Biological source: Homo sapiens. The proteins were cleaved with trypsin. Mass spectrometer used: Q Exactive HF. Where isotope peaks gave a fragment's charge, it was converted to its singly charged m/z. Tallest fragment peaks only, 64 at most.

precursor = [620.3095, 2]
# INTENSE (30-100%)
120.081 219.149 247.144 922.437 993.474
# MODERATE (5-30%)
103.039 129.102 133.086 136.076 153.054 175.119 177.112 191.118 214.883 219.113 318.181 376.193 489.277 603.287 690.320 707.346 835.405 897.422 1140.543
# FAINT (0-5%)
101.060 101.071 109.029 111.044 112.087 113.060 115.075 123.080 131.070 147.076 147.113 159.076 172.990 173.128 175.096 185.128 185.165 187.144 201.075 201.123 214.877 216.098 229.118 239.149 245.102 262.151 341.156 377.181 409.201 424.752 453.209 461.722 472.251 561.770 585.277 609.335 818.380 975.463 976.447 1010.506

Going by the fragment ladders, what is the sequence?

Given a precursor m/z of 620.3095 and a charge of 2+, the neutral mass equals 1238.604 Da.

Reading from the C-terminal end, the y series starts at water plus a proton (19.018):
y1 175.119: +156.101 = R
y2 262.151: +87.032 = S
y3 376.193: +114.042 = N
y4 489.277: +113.084 = L/I
y? 707.346: +218.069 = perhaps A + M(+15.99), or M + S (order unknown)
y? 835.405: +128.059 = Q
y? 922.437: +87.032 = S
y? 993.474: +71.037 = A
y? 1140.543: +147.069 = F
From the last y ion to the intact peptide (MH+): 99.07 = V

Start at 1.007 (a proton) and follow the b series from the N-terminus:
b2 247.144: +246.137 = perhaps F + V (order unknown)
b3 318.181: +71.037 = A

Sequence with mass gaps: VFASQ[218.069 Da]LNSR. L = Leu or Ile.

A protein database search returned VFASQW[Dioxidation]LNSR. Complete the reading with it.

The gap of 218.069 is W[Dioxidation], calculated 218.069.
Calculated mass 1238.604 Da; observed 1238.604 Da.

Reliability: 0.90
Annotated peaks: y1 = 175.119, y2 = 262.151, y3 = 376.193, y4 = 489.277, y5 = 707.346, y6 = 835.405, y7 = 922.437, y7^2 = 461.722, y8 = 993.474, y9 = 1140.543, b2 = 247.144, b3 = 318.181, y4-17 = 472.251, y5-17 = 690.320, y6-17 = 818.380, y6-18^2 = 409.201, y7-17^2 = 453.209, y8-18 = 975.463, y8-17 = 976.447, y9-18^2 = 561.770, a2 = 219.149, internal AS = 159.076, internal FA-28 = 191.118, internal SQ = 216.098, internal FA = 219.113, Imm-Q = 101.071, Imm-R-17 = 112.087, Imm-F = 120.081